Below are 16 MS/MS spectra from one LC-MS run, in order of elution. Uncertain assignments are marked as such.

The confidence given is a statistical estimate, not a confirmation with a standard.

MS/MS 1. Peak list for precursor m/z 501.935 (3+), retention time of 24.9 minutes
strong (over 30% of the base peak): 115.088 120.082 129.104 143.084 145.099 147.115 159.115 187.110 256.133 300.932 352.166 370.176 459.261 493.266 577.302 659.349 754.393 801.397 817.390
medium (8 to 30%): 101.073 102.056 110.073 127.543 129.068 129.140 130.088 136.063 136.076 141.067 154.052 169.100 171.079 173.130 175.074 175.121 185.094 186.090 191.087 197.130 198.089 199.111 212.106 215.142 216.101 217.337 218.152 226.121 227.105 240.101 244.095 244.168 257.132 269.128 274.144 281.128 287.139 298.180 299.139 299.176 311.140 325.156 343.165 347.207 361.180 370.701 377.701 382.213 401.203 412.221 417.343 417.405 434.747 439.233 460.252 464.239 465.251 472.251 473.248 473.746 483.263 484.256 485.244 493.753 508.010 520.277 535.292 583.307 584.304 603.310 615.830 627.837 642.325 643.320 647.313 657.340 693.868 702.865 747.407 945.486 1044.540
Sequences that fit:
- VSSSVVKP(ox)NNEATR - fair, 70%
Peaks accounted for: 102.06 is imm E, 159.12 is a2, 169.10 is b2-H2O, 175.12 is y1, 187.11 is b2, 256.13 is b3-H2O, 274.14 is b3, 287.14 is y5-NH3^2+, 343.17 is b4-H2O, 347.21 is y3, 361.18 is b4, 464.24 is y8-H2O^2+, 473.25 is y8^2+, 473.75 is y8^2+ iso1, 615.83 is y11^2+, 659.35 is y12^2+, 702.87 is y13^2+, 817.39 is y7, 945.49 is y8

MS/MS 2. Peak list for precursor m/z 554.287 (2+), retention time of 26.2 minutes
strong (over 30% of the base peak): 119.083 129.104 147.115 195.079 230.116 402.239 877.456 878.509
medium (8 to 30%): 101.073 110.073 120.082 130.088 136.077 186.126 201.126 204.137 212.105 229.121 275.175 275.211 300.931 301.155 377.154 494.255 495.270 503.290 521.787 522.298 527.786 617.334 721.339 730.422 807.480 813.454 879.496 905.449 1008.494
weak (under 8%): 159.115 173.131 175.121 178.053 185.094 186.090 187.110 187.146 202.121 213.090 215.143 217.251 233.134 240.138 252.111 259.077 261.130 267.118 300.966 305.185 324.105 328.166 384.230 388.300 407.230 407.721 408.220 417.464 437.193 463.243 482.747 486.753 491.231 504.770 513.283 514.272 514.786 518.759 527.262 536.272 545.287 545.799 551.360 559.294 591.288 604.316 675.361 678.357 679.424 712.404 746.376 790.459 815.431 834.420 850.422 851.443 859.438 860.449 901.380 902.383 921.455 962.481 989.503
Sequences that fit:
- TQM(ox)LNTPTGK as its M+1 isotope - firm, 99%
Peaks accounted for: 101.07 is imm Q, 129.10 is y1-H2O, 130.09 is y1-NH3, 147.12 is y1, 186.13 is y2-H2O, 187.11 is y2-NH3, 202.12 is a2, 204.14 is y2, 212.11 is b2-H2O, 213.09 is b2-NH3, 230.12 is b2, 305.19 is y3, 377.15 is b3, 384.23 is y4-H2O, 402.24 is y4, 494.26 is y9-H2O^2+, 503.29 is y5, 521.79 is precursor-CH4SO^2+, 617.33 is y6, 712.40 is y7-H2O, 730.42 is y7, 813.45 is y8-CH4SO, 859.44 is y8-H2O, 860.45 is y8-H2O iso1, 877.46 is y8

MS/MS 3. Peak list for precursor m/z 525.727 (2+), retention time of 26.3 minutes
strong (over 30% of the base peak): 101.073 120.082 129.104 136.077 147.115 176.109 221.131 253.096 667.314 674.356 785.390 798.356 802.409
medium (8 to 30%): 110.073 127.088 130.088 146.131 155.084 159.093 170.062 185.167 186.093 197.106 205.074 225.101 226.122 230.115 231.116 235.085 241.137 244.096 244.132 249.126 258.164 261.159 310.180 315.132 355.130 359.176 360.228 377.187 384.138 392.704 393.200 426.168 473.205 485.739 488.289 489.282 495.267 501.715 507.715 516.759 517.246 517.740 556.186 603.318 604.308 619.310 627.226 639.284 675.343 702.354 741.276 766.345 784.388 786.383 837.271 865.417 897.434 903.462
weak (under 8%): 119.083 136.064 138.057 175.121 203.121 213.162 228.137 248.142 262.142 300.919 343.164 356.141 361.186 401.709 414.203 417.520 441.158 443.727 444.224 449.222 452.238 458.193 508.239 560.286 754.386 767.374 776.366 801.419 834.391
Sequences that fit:
- S(fo)HMGDANYK - tentative, 50%
- (fo)-SHMGDANYK - tentative, 40%
Peaks accounted for, taking the likeliest candidate: 110.07 is imm H, 129.10 is y1-H2O, 130.09 is y1-NH3, 136.08 is imm Y, 147.12 is y1, 225.10 is a2, 235.09 is b2-H2O, 244.10 is internal GDA, 253.10 is b2, 310.18 is y2, 356.14 is a3, 384.14 is b3, 441.16 is b4, 495.27 is y4, 556.19 is b5, 627.23 is b6, 667.31 is y6, 741.28 is b7, 798.36 is y7

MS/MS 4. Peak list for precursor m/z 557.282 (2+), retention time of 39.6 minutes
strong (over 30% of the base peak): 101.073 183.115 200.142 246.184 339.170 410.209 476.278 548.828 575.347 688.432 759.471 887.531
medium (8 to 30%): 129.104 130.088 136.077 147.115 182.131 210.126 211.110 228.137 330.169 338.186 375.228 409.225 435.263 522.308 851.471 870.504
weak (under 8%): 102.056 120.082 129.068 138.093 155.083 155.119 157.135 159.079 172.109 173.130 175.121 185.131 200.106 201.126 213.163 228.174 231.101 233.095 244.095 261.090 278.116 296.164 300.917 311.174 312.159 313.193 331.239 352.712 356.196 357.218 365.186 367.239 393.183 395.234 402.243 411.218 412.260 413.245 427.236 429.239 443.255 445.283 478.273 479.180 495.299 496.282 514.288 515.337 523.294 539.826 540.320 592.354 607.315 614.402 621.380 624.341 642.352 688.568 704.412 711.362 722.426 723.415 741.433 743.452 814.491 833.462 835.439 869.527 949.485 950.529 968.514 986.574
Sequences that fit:
- YNDQFNALK as its M+1 isotope - fair, 80%
Peaks accounted for: 101.07 is imm Q, 120.08 is imm F, 129.10 is y1-H2O, 130.09 is y1-NH3, 136.08 is imm Y, 147.12 is y1, 261.09 is b2-NH3, 278.12 is b2, 331.24 is y3, 445.28 is y4, 592.35 is y5, 835.44 is y7, 949.49 is y8

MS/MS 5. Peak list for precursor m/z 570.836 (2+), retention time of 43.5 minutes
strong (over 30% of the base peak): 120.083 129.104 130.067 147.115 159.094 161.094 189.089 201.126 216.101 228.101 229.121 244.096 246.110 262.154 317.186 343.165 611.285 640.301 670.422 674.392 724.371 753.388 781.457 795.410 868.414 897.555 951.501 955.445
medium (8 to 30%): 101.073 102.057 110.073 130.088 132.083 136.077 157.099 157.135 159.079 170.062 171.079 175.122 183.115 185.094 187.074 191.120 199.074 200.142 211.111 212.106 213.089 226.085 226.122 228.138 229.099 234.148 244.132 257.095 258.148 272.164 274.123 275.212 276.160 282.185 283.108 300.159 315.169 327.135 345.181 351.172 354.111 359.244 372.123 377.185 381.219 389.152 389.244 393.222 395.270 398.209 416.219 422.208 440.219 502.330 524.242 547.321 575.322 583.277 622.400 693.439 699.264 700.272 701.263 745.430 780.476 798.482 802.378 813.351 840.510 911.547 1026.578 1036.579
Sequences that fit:
- LDAFAYAIKK as its M+1 isotope - good, 90%
Peaks accounted for: 120.08 is imm F, 129.10 is y1-H2O, 130.09 is y1-NH3, 136.08 is imm Y, 147.12 is y1, 201.13 is a2, 211.11 is b2-H2O, 229.12 is b2, 272.16 is a3, 275.21 is y2, 300.16 is b3, 622.40 is y5, 693.44 is y6, 840.51 is y7, 911.55 is y8, 1026.58 is y9

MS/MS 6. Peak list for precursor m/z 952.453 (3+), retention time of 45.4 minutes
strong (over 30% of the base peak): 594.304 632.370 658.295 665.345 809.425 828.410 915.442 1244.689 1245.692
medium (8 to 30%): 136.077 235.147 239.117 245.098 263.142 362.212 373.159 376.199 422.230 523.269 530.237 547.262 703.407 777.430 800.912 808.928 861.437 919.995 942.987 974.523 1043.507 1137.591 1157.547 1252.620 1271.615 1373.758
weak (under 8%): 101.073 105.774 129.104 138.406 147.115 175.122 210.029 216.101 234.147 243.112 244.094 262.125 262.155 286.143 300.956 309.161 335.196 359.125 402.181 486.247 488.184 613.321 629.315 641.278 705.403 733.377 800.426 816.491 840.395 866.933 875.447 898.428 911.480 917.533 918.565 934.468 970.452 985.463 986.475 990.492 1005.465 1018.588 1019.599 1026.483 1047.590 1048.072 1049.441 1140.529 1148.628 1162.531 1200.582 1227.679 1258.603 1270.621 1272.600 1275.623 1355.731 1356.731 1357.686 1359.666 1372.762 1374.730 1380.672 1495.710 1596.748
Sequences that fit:
- VYVYAHQIYDQDTTNQSYAAFNSR as its M+1 isotope - firm, 99%
Peaks accounted for: 101.07 is imm Q, 136.08 is imm Y, 175.12 is y1, 235.15 is a2, 262.16 is y2, 263.14 is b2, 359.13 is internal DQD, 362.21 is b3, 376.20 is y3, 523.27 is y4, 594.30 is y5, 665.35 is y6, 733.38 is b6, 828.41 is y7, 840.40 is b14-H2O^2+, 861.44 is b7, 898.43 is y8-NH3, 915.44 is y8, 970.45 is b16^2+, 974.52 is b8, 1005.47 is b17-NH3^2+, 1026.48 is y9-NH3, 1043.51 is y9, 1137.59 is b9, 1140.53 is y10-NH3, 1157.55 is y10, 1252.62 is b10, 1258.60 is y11, 1380.67 is b11, 1495.71 is b12, 1596.75 is b13

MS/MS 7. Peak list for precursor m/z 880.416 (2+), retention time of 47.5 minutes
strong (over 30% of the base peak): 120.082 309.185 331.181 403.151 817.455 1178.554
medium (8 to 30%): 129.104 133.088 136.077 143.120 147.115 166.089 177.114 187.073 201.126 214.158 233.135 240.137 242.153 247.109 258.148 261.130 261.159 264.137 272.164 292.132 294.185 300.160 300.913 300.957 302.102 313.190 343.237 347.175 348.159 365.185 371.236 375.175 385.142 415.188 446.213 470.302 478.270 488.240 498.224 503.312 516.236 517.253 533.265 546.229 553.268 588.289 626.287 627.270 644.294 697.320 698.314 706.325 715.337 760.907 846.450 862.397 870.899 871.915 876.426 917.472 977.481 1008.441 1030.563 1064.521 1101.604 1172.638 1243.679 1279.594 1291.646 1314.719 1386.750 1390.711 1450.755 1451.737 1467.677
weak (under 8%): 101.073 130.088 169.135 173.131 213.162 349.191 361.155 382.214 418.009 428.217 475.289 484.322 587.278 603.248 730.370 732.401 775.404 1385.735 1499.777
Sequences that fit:
- QYSTTGLEYYGSDFK as its M+1 isotope - good, 85%
Peaks accounted for: 101.07 is a1, 120.08 is imm F, 129.10 is y1-H2O, 130.09 is y1-NH3, 136.08 is imm Y, 147.12 is y1, 264.14 is a2, 292.13 is b2, 294.19 is y2, 361.16 is b3-H2O, 553.27 is y5, 698.31 is y6-H2O, 862.40 is b8-H2O, 870.90 is precursor-H2O^2+, 1008.44 is y8, 1178.55 is y10, 1279.59 is y11, 1467.68 is y13

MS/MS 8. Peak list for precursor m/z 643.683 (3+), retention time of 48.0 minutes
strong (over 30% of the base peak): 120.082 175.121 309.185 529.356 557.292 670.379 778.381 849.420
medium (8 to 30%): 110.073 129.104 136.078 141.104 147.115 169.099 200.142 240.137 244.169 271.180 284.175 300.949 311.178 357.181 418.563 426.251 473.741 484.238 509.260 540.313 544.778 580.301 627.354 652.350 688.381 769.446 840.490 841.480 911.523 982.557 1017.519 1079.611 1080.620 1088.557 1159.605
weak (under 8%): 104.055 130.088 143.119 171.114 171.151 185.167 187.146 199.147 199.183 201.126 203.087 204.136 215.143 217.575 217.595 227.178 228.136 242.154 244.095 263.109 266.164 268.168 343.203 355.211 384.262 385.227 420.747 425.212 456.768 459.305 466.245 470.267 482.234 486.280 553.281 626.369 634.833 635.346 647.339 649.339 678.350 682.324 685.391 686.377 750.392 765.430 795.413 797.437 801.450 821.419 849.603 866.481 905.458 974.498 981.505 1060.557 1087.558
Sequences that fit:
- SREIYEAPAAAVLMAAHK as its M+1 isotope - firm, 99%
Peaks accounted for: 104.06 is imm M, 110.07 is imm H, 129.10 is y1-H2O, 130.09 is y1-NH3, 136.08 is imm Y, 147.12 is y1, 240.14 is internal APA, 242.15 is internal AAV, 266.16 is y2-H2O, 284.18 is y2, 355.21 is y3, 385.23 is y7^2+, 420.75 is y8^2+, 425.21 is b7^2+, 426.25 is y4, 473.74 is b8^2+, 509.26 is b9^2+, 540.31 is y11^2+, 544.78 is b10^2+, 557.29 is y5, 580.30 is b11^2+, 649.34 is b5, 670.38 is y6, 686.38 is b13^2+, 750.39 is a6, 769.45 is y7, 778.38 is b6, 840.49 is y8, 849.42 is b7, 911.52 is y9, 982.56 is y10, 1017.52 is b9, 1060.56 is a10, 1079.61 is y11, 1080.62 is y11 iso1, 1088.56 is b10

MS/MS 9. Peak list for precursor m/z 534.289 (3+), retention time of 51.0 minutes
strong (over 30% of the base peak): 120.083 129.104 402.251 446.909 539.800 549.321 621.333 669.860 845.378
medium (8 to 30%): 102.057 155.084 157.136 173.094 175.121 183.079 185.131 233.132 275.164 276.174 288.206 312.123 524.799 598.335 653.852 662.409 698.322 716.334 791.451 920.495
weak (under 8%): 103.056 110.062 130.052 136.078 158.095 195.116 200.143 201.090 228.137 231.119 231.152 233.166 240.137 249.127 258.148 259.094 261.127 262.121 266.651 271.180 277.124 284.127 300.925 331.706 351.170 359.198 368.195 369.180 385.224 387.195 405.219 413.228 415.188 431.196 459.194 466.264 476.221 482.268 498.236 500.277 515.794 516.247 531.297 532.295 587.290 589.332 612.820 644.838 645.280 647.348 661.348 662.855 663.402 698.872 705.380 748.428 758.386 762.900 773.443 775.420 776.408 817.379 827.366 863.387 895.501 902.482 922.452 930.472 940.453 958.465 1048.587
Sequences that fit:
- LENYFRPEFLNR as its M+3 isotope - fair, 80%
- LENYFRPEFNLR as its M+3 isotope - speculative, 15%
Peaks accounted for, taking the likeliest candidate: 102.06 is imm E, 120.08 is imm F, 136.08 is imm Y, 158.10 is y1-NH3, 175.12 is y1, 266.65 is y4-NH3^2+, 275.16 is y4^2+, 385.22 is y3-NH3, 402.25 is y3, 466.26 is y7^2+, 532.30 is y4-NH3, 539.80 is y8^2+, 549.32 is y4, 612.82 is y9-NH3^2+, 621.33 is y9^2+, 758.39 is y6-NH3, 775.42 is y6

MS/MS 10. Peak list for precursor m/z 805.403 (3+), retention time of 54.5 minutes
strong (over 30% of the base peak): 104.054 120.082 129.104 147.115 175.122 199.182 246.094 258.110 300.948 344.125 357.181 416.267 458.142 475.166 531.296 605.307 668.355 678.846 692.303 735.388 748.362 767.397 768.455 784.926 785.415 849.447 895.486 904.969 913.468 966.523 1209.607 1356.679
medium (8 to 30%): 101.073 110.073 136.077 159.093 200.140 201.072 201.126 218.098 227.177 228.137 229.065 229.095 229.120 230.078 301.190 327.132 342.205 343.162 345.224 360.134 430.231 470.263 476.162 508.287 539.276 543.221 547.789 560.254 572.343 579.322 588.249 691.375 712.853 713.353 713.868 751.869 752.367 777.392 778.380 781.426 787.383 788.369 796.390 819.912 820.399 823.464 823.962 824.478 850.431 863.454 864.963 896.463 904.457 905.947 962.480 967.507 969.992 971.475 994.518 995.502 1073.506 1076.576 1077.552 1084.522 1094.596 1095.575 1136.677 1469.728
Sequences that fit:
- MNNDIQEVLFDQANIHDAAVR as its M+1 isotope - firm, 99%
Peaks accounted for: 101.07 is imm Q, 104.05 is imm M, 110.07 is imm H, 120.08 is imm F, 175.12 is y1, 200.14 is internal NI-CO, 201.13 is internal DI-CO, 218.10 is a2, 228.14 is internal NI, 229.07 is b2-NH3, 229.10 is internal NN, 229.12 is internal DI, 230.08 is internal ND, 246.09 is b2, 258.11 is internal QE, 342.21 is internal EVL, 343.16 is internal NDI, 344.13 is internal NND, 345.22 is y3, 357.18 is internal DIQ, 360.13 is b3, 416.27 is y4, 458.14 is b4-NH3, 470.26 is internal IQEV, 475.17 is b4, 531.30 is y5, 539.28 is y10-NH3^2+, 547.79 is y10^2+, 560.25 is a5, 588.25 is b5, 605.31 is y11^2+, 668.36 is y6, 678.85 is y12^2+, 735.39 is y13^2+, 781.43 is y7, 784.93 is y14^2+, 849.45 is y15^2+, 895.49 is y8, 904.46 is y16-H2O^2+, 904.97 is y16-NH3^2+, 913.47 is y16^2+, 966.52 is y9, 969.99 is y17^2+, 1076.58 is y10-H2O, 1077.55 is y10-NH3, 1094.60 is y10, 1209.61 is y11, 1356.68 is y12

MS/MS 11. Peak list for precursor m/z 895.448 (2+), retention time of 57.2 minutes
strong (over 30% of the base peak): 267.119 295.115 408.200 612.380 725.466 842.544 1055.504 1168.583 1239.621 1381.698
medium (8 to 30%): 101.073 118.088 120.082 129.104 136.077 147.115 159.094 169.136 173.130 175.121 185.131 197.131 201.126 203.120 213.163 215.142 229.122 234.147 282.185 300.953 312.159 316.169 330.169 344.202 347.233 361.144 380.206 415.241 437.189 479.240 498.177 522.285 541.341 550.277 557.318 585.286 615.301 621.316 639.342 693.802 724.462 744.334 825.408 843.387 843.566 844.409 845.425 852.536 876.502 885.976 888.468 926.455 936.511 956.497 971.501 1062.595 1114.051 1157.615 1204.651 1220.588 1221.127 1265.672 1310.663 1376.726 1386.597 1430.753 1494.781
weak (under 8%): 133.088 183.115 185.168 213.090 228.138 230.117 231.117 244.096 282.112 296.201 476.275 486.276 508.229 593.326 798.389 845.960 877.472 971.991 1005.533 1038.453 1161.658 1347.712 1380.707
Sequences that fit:
- M(ox)FIAAALETGEYELSK as its M+1 isotope - tentative, 50%
- M(ox)FIAAAIETGEYELSK as its M+1 isotope - tentative, 50%
Peaks accounted for, taking the likeliest candidate: 120.08 is imm F, 129.10 is y1-H2O, 136.08 is imm Y, 147.12 is y1, 173.13 is internal LS-CO, 183.12 is internal LS-H2O, 185.13 is internal IA, 201.13 is internal LS, 231.12 is b2-CH4SO, 234.15 is y2, 267.12 is a2, 295.12 is b2, 312.16 is internal ELS-H2O, 330.17 is internal ELS, 344.20 is b3-CH4SO, 347.23 is y3, 380.21 is a3, 408.20 is b3, 415.24 is b4-CH4SO, 476.28 is y4, 479.24 is b4, 486.28 is b5-CH4SO, 522.29 is a5, 550.28 is b5, 557.32 is b6-CH4SO, 621.32 is b6, 639.34 is y5, 825.41 is y7, 845.43 is b8-H2O, 926.46 is y8, 1055.50 is y9, 1168.58 is y10, 1239.62 is y11, 1310.66 is y12, 1381.70 is y13, 1494.78 is y14

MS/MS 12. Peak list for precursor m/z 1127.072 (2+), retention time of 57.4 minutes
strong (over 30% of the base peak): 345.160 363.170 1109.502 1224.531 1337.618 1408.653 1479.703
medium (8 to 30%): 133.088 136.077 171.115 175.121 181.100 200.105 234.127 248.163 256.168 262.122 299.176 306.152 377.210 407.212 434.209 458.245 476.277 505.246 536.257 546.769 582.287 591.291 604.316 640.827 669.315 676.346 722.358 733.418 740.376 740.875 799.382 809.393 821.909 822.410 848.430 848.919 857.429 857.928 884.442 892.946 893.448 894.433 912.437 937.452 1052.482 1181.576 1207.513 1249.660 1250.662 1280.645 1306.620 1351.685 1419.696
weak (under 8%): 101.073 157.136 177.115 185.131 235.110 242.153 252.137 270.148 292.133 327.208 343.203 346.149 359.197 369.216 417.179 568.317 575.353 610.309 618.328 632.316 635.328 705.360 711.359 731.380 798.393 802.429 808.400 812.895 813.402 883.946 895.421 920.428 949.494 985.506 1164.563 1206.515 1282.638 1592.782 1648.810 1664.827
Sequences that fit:
- NFTIQTQLDDDLDSAVVETK as its M+1 isotope - firm, 99%
Peaks accounted for: 101.07 is imm Q, 234.13 is a2, 248.16 is y2, 262.12 is b2, 345.16 is b3-H2O, 359.20 is y3-H2O, 363.17 is b3, 377.21 is y3, 458.25 is b4-H2O, 476.28 is y4, 604.32 is b5, 705.36 is b6, 733.42 is y7, 1306.62 is y12, 1419.70 is y13, 1648.81 is y15

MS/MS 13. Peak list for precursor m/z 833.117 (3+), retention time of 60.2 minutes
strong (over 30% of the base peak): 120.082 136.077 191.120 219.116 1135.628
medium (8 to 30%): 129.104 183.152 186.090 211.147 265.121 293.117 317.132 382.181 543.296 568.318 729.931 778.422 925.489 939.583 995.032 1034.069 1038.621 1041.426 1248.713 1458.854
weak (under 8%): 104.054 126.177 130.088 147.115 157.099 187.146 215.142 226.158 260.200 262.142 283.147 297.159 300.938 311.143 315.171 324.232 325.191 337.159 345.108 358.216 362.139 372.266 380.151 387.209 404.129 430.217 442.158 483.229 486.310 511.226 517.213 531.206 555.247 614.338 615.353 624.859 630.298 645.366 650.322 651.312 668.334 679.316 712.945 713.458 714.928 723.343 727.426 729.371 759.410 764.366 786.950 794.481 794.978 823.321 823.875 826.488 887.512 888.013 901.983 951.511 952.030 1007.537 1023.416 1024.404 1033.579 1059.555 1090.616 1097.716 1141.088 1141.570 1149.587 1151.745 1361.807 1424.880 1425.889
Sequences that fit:
- ANMLYEGEYPMVSALSRPLIIK as its M+2 isotope - firm, 98%
Peaks accounted for: 104.05 is imm M, 129.10 is y1-H2O, 130.09 is y1-NH3, 136.08 is imm Y, 147.12 is y1, 186.09 is b2, 187.15 is y3^2+, 260.20 is y2, 317.13 is b3, 430.22 is b4, 712.95 is y13^2+, 794.48 is y14^2+, 794.98 is y14^2+ iso1, 887.51 is y16^2+, 888.01 is y16^2+ iso1, 952.03 is y17^2+, 1097.72 is y10, 1424.88 is y13, 1425.89 is y13 iso1

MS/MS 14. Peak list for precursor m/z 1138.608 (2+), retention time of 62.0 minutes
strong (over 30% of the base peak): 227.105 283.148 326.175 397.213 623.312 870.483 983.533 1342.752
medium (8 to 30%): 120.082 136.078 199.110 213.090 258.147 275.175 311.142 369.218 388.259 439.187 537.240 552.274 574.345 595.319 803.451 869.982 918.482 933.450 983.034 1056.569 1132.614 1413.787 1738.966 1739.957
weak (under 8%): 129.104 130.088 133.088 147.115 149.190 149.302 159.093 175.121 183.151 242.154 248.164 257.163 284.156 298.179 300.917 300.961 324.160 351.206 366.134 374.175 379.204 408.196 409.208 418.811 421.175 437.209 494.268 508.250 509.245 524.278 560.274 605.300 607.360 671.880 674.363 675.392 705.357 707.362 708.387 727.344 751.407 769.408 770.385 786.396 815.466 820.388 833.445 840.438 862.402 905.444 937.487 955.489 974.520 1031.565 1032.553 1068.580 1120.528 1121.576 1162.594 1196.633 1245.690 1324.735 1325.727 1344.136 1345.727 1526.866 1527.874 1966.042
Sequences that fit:
- YFPEPDLAPITIDQTWIQK as its M+1 isotope - firm, 99%
Peaks accounted for: 120.08 is imm F, 129.10 is y1-H2O, 130.09 is y1-NH3, 136.08 is imm Y, 147.12 is y1, 159.09 is imm W, 199.11 is internal PE-CO, 213.09 is internal PD, 227.11 is internal PE, 242.15 is internal IQ, 257.16 is y2-H2O, 258.15 is y2-NH3, 275.18 is y2, 283.15 is a2, 311.14 is b2, 324.16 is internal PEP, 326.18 is internal PDL, 374.18 is internal FPE, 388.26 is y3, 397.21 is internal PDLA, 408.20 is b3, 439.19 is internal PEPD, 494.27 is internal PDLAP, 509.25 is a4, 537.24 is b4, 552.27 is internal PEPDL, 574.35 is y4, 623.31 is internal PEPDLA, 671.88 is y11^2+, 675.39 is y5, 803.45 is y6, 862.40 is b7, 869.98 is y15^2+, 870.48 is y15^2+ iso1, 918.48 is y7, 933.45 is b8, 974.52 is y17-NH3^2+, 983.03 is y17^2+, 983.53 is y17^2+ iso1, 1031.57 is y8, 1056.57 is y18^2+, 1132.61 is y9, 1245.69 is y10, 1324.74 is y11-H2O, 1325.73 is y11-NH3, 1342.75 is y11, 1413.79 is y12, 1526.87 is y13, 1527.87 is y13 iso1, 1738.97 is y15, 1739.96 is y15 iso1

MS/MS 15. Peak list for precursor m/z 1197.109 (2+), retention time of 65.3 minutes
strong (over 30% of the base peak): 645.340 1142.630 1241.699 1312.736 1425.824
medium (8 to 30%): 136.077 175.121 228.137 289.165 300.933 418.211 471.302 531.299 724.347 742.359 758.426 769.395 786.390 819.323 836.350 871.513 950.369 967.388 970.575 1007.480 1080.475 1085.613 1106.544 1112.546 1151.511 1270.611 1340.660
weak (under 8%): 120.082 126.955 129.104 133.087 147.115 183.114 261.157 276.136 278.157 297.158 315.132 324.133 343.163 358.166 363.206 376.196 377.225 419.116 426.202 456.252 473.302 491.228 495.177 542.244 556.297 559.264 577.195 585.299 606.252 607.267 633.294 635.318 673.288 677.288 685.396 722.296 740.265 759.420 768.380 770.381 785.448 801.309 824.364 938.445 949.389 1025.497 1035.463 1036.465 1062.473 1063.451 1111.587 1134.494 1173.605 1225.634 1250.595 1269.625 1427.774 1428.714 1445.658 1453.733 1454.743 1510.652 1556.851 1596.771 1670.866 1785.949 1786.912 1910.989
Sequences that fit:
- AGVYSEDNMIAVGDVLINLENR as its M+1 isotope - firm, 99%
Peaks accounted for: 136.08 is imm Y, 175.12 is y1, 228.14 is b3, 289.17 is y2, 343.16 is internal AVGD, 418.21 is y3, 495.18 is internal YSED, 531.30 is y4, 607.27 is b6, 645.34 is y5, 722.30 is b7, 758.43 is y6, 819.32 is b8-NH3, 836.35 is b8, 871.51 is y7, 949.39 is b9-H2O, 950.37 is b9-NH3, 967.39 is b9, 970.58 is y8, 1062.47 is b10-H2O, 1063.45 is b10-NH3, 1080.48 is b10, 1085.61 is y9, 1134.49 is b11-NH3, 1142.63 is y10, 1151.51 is b11, 1241.70 is y11, 1250.60 is b12, 1312.74 is y12, 1425.82 is y13, 1556.85 is y14, 1785.95 is y16

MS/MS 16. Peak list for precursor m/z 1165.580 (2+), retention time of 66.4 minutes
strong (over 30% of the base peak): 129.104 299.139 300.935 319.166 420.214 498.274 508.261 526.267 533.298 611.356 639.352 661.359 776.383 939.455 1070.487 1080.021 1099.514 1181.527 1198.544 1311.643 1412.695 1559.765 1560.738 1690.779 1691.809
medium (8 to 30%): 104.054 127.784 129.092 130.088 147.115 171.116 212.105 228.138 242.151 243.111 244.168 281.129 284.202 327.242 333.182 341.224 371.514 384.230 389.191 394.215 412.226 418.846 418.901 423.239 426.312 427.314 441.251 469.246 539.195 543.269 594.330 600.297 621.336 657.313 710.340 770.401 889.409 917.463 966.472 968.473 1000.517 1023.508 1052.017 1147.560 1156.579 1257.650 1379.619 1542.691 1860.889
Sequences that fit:
- IGGPSGGLMFTLQMYDQLTGDK as its M+1 isotope - firm, 99%
Peaks accounted for: 104.05 is imm M, 129.10 is y1-H2O, 130.09 is y1-NH3, 147.12 is y1, 171.12 is b2, 212.11 is internal GGP, 228.14 is b3, 242.15 is internal LQ, 299.14 is internal GGPS, 319.17 is y3, 384.23 is a5, 394.22 is b5-H2O, 412.23 is b5, 420.21 is y4, 441.25 is a6, 469.25 is b6, 498.27 is a7, 508.26 is b7-H2O, 526.27 is b7, 533.30 is y5, 543.27 is internal PSGGLM, 611.36 is a8, 621.34 is b8-H2O, 639.35 is b8, 661.36 is y6, 770.40 is b9, 776.38 is y7, 917.46 is b10, 939.46 is y8, 1000.52 is b11-H2O, 1070.49 is y9, 1080.02 is y20^2+, 1099.51 is y21-H2O^2+, 1156.58 is precursor-NH3^2+, 1181.53 is y10-NH3, 1198.54 is y10, 1311.64 is y11, 1412.70 is y12, 1559.77 is y13, 1690.78 is y14, 1860.89 is y16

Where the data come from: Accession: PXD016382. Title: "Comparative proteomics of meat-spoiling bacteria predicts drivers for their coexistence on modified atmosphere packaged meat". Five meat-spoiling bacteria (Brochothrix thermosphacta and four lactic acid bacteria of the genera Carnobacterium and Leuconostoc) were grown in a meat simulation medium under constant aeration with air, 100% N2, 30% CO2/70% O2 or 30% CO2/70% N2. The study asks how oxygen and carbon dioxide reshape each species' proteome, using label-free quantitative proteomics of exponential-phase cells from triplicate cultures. The sample: material: bacterial cells; medium: meat simulation medium; time: exponential growth phase. Enzymatic digestion was performed using trypsin. Setup: Q Exactive HF-X, HCD.